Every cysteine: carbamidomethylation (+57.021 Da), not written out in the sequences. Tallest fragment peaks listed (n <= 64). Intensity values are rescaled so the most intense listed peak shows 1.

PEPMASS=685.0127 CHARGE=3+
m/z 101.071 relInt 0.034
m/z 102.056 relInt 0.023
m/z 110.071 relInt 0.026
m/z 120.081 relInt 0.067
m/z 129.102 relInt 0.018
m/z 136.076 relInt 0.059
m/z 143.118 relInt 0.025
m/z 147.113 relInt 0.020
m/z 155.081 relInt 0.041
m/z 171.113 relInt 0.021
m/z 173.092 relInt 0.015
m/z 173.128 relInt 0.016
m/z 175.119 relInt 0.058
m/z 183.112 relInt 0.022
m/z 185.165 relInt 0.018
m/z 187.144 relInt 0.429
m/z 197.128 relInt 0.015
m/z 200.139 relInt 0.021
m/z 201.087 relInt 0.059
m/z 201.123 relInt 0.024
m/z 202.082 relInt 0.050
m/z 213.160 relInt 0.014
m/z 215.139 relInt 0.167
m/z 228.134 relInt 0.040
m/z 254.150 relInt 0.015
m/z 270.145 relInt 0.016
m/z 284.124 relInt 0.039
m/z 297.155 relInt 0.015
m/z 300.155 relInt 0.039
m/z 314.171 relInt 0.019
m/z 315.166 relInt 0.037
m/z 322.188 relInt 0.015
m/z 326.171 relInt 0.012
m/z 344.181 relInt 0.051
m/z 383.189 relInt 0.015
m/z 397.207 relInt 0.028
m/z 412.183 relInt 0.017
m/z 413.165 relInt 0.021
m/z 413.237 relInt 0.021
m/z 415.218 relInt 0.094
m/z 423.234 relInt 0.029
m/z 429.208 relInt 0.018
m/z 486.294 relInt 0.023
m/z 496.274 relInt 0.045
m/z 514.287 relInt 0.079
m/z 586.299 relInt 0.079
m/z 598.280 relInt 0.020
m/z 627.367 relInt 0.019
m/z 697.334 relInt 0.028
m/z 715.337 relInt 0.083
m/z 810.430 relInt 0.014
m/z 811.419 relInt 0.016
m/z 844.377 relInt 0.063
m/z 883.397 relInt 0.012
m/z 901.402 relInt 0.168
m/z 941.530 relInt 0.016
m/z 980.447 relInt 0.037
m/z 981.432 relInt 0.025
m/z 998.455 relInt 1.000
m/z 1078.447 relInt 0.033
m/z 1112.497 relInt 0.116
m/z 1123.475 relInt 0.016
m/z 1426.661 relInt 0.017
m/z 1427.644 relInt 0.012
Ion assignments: y1 +R at 175.119, y2 +F at 322.188, y3 +T at 423.234, y4 +Y at 586.299, y5 +E at 715.337, y6 +E at 844.377, y7 +G at 901.402, y8 +P at 998.455, y9 +N at 1112.497, y12 +SNL at 1426.661, b2 +TL at 215.139, b3 +E at 344.181, b4 +A at 415.218, b5 +V at 514.287, b6 +I at 627.367, b9 +SNL at 941.530, y5-H2O at 697.334, y7-H2O at 883.397, y8-H2O at 980.447, y8-NH3 at 981.432, b2-H2O at 197.128, b3-H2O at 326.171, b4-H2O at 397.207, b5-H2O at 496.274, b8-H2O at 810.430, b8-NH3 at 811.419, a2 at 187.144, a5 at 486.294, int(AV-CO) at 143.118, int(PG) at 155.081, int(AV) at 171.113, int(EA-CO) at 173.092, int(IS-CO) at 173.128, int(IS-H2O) at 183.112, int(VI-CO) at 185.165, int(NL-CO) at 200.139, int(EA) at 201.087, int(IS) at 201.123, int(SN) at 202.082, int(VI) at 213.160, int(NL) at 228.134, int(PGE) at 284.124, int(ISN-H2O) at 297.155, int(EAV) at 300.155, int(LEA) at 314.171, int(ISN) at 315.166, int(YTF) at 412.183, int(PGEE) at 413.165, int(LEAV) at 413.237, int(SNLN) at 429.208, immonium E at 102.056, immonium F at 120.081, immonium Y at 136.076
Sequence: TLEAVISNLNPGEEYTFR (very strong, 99%)
Molecular formula: C91H141N23O31
Bond coverage: 14 of 17
Source protein: Titin isoform X1 (ttn.1, A0AC58GHJ4)
Measured neutral mass: 2052.016 Da
Order not fixed by the main ion series: T1-L2, S7-L9

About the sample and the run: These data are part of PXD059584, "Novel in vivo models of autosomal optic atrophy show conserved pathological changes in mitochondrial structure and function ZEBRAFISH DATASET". Taxonomy: Danio rerio. Protease used: trypsin. Instrument used: Q Exactive. Fragment peaks have been charge-reduced to 1+ wherever their charge could be determined.